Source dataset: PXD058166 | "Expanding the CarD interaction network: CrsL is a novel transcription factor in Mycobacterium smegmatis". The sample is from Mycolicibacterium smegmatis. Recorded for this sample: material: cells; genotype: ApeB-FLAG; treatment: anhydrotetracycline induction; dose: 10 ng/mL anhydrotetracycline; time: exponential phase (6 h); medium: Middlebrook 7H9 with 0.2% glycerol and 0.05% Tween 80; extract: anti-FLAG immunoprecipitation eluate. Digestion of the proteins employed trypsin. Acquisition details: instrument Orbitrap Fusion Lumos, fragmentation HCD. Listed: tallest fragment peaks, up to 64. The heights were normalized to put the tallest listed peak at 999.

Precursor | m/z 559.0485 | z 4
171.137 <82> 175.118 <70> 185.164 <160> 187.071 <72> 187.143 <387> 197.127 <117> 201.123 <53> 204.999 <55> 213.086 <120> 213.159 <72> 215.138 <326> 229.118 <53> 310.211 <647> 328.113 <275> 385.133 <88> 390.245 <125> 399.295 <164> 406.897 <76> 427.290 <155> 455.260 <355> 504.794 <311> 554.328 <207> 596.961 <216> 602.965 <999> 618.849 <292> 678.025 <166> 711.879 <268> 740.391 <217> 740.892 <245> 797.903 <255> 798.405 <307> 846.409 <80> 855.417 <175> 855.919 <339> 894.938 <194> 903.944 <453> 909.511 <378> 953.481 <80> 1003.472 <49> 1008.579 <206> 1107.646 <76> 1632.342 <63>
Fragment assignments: y1 (175.118) | y3 (390.245) | y7 (909.511) | y7^2 (455.260) | y8 (1008.579) | y8^2 (504.794) | y9 (1107.646) | y9^2 (554.328) | y10^2 (618.849) | y12^2 (711.879) | y13^2 (740.391) | y14^2 (797.903) | y15^2 (855.417) | y16^2 (903.944) | y16^3 (602.965) | y17^2 (953.481) | b2 (215.138) | b4 (427.290) | y15-18^2 (846.409) | y16-18^2 (894.938) | b2-18 (197.127) | b3-18 (310.211) | a2 (187.143) | a4 (399.295) | int IV-28 (185.164) | int GE (187.071) | int LS (201.123) | int PD (213.086) | int IV (213.159) | int EV (229.118) | int PDD (328.113) | int PDDG (385.133) | y13^2+i (740.892) | y14^2+i (798.405) | y15^2+i (855.919)
Proposed sequence: ITIVPDDGGEEVVYDKLSKR
Confidence: 0.99
PTMs: none
Chemical formula: C98H161N25O34
Calculated mass: 2232.1638 Da
Mass error: +0.5 ppm
Explained intensity: 92%
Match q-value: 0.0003
Taxon: Mycolicibacterium smegmatis
Precursor neutral mass: 2232.165 Da
Order taken from the database: I1-T2, G9-E10, Y14-L17, S18-K19